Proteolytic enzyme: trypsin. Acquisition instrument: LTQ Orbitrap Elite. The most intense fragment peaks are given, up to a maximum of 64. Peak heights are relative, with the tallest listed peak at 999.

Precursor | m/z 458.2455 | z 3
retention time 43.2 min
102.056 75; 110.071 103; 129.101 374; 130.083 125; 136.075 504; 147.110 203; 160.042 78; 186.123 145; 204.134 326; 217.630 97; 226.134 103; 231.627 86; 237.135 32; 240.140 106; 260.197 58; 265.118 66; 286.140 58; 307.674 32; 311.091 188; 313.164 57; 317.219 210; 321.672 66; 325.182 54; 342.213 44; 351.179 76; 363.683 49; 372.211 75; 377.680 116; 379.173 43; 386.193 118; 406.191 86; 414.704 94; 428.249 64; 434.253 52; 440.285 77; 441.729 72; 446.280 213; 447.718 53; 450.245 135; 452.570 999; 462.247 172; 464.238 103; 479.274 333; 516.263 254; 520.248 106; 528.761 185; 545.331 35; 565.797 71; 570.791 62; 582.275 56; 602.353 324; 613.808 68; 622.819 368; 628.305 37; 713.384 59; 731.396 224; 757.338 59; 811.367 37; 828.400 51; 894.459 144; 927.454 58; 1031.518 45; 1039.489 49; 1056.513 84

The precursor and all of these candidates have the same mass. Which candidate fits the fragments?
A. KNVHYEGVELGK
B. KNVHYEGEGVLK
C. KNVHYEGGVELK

A - KNVHYEGVELGK.

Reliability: very strong, 99%
Marked peaks:
ion	m/z
immonium E	102.056
immonium H	110.071
y1-H2O	129.101
immonium Y	136.075
y2-H2O	186.123
y2	204.134
b4-NH3^2	231.627
VH internal	237.135
b4^2	240.140
EGV internal	286.140
y3	317.219
b5^2	321.672
b3	342.213
NVH internal	351.179
b6-NH3^2	377.680
b6^2	386.193
b7-NH3^2	406.191
b7^2	414.704
y4-H2O	428.249
precursor-NH3^3	452.570
b4-NH3	462.247
b8^2	464.238
b4	479.274
y9^2	516.263
b9-NH3^2	520.248
b9^2	528.761
y5	545.331
y10^2	565.797
y6	602.353
b11^2	613.808
y11^2	622.819
y7-H2O	713.384
y7	731.396
b7	828.400
y8	894.459
y9	1031.518
b9-NH3	1039.489
b9	1056.513